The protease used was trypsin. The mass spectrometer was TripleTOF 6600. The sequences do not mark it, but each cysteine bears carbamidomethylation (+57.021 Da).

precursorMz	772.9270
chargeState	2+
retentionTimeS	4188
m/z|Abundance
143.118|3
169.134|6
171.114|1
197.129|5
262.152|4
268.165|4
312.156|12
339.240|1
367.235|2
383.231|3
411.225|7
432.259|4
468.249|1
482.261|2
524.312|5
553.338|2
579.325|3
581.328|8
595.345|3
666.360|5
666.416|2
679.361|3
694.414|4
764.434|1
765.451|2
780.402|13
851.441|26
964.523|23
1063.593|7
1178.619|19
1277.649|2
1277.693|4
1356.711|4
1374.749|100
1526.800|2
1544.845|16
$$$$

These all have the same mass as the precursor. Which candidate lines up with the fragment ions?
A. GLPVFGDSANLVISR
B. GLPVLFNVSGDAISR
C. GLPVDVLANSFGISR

C
b and y ions matched to peaks: 7 for A, 7 for B and 18 for C.

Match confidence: confident
Explained peaks:
143.118	a2
169.134	int(PV-CO)
171.114	b2
197.129	int(PV)
262.152	y2
268.165	b3
312.156	int(PVD)
339.240	a4
367.235	b4
411.225	int(PVDV)
432.259	y4
482.261	b5
524.312	int(PVDVL)
553.338	a6
579.325	y5
581.328	b6
595.345	int(PVDVLA)
666.360	y6
666.416	a7
679.361	y13-NH3^2+
694.414	b7
765.451	b8
780.402	y7
851.441	y8
964.523	y9
1063.593	y10
1178.619	y11
1277.693	y12
1374.749	y13
1544.845	p